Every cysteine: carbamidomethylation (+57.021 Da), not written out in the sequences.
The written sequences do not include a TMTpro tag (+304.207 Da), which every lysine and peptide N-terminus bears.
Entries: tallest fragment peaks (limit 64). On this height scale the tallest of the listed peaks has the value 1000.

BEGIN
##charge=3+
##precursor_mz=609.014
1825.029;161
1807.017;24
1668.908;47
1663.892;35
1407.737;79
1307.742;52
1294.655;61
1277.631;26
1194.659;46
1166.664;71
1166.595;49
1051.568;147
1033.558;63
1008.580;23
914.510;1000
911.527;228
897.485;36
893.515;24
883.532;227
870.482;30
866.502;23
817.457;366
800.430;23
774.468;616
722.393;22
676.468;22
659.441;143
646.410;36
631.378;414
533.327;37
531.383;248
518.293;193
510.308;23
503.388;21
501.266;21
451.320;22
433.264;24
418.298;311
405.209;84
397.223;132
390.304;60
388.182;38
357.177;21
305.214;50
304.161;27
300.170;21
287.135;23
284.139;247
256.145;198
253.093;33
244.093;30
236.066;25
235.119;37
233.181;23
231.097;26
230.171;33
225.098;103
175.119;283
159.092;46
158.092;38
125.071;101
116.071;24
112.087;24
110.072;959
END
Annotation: y1 +R (175.119); y2 +E (304.161); y3 +T (405.209); y4 +L (518.293); y5 +L (631.378); y6 +W (817.457); y7 +P (914.510); y8 +H (1051.568); y9 +D (1166.595); y10 +Q (1294.655); y11 +I (1407.737); b1 +L (418.298); b2 +I (531.383); b3 +Q (659.441); b4 +D (774.468); b5 +H (911.527); b6 +P (1008.580); b7 +W (1194.659); b8 +L (1307.742); y1-NH3 (158.092); y2-NH3 (287.135); y3-NH3 (388.182); y4-NH3 (501.266); y6-NH3 (800.430); y7-NH3 (897.485); y8-H2O (1033.558); y10-NH3 (1277.631); b5-H2O (893.515); a1 (390.304); a2 (503.388); a5 (883.532); a7 (1166.664); precursor (1825.029); DH-CO internal (225.098); TE internal (231.097); HP internal (235.119); QD internal (244.093); DH internal (253.093); PW-CO internal (256.145); PW internal (284.139); WL internal (300.170); IQD internal (357.177); PWL internal (397.223); PWLL internal (510.308); imm(H) (110.072); imm(R-NH3) (112.087); imm(W) (159.092); whole tag (305.214)
What it could be:
1. LIQDHPWLLTER | 0.99
Modifications: only the fixed ones; Calculated mass: 1824.0219 Da; Explained intensity: 93%; From protein: ATP-citrate synthase (ACLY, A0A9F2N4B9); Neutral mass: 1824.020 Da; Stretches of unproven order: none

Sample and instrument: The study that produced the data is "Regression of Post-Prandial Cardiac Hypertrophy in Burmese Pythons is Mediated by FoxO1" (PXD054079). The sample is from Python bivittatus. Ventricle lysed in SDS buffer, reduced/alkylated, SP3 digestion with Lys-C/trypsin, TMTpro 16-plex labelling, high-pH reversed-phase fractionation into 12 fractions, nano C18 LC on Q Exactive HF-X, HCD MS2 data-dependent top-15. Sample conditions: material: heart ventricle tissue; mixed: pooled feeding timepoints (TMT multiplex). Peptides were produced with trypsin as the protease. Spectra from Q Exactive HF-X. The software merged each recognised isotope cluster into one peak at charge 1.